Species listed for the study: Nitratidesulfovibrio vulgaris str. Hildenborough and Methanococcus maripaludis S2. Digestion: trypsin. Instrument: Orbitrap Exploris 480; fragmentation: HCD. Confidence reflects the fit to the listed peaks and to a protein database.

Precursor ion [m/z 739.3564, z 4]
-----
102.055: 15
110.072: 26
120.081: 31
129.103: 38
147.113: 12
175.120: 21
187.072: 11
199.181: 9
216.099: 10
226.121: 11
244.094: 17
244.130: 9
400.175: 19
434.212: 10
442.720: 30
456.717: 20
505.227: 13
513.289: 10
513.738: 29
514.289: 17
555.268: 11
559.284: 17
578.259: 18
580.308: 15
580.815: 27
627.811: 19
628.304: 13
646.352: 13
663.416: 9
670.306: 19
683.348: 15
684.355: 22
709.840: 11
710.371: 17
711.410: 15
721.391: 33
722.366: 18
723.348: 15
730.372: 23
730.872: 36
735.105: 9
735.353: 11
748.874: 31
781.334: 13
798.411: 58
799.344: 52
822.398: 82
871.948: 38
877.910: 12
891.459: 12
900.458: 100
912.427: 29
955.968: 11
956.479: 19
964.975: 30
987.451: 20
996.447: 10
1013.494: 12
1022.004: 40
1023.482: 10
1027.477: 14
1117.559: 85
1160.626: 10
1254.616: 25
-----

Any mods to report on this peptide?
The answer is no.

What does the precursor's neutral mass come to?
By the relation M = (m/z − 1.00728) × 4, M is 2953.396 Da.

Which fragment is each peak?
y1 +K (147.113); y8 (891.459); y10 +PE (1117.559); y10 2+ (559.284); y11 +H (1254.616); y11 2+ (627.811); y12 2+ +I (684.355); y13 2+ +E (748.874); y14 2+ +V (798.411); y15 2+ +F (871.948); y16 2+ +G (900.458); y17 2+ +E (964.975); y18 2+ +N (1022.004); b5 (555.268); b6 +D (670.306); b7 +E (799.344); b7 2+ (400.175); b8 +I (912.427); b8 2+ (456.717); b9 2+ +N (513.738); b10 2+ +E (578.259); y1-H2O (129.103); y17-H2O 2+ (955.968); y18-NH3 2+ (1013.494); b7-H2O (781.334); b9-NH3 2+ (505.227); b18-H2O 2+ (1023.482); precursor-NH3 4+ (735.105); internal AD (187.072); internal NE-CO (216.099); internal NE (244.094); Imm-E (102.055); Imm-H (110.072); Imm-F (120.081); precursor-NH3 4+ 13C (735.353)

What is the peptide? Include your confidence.
SKHMADEINEGFVEIHPEDAEKMGIK - confident

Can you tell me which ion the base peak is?
The ion at m/z 900.458 is y16 2+, corresponding to the last 16 residues (GFVEIHPEDAEKMGIK), charge 2+.

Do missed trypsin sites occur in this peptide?
The count is 2, after K2 and K22.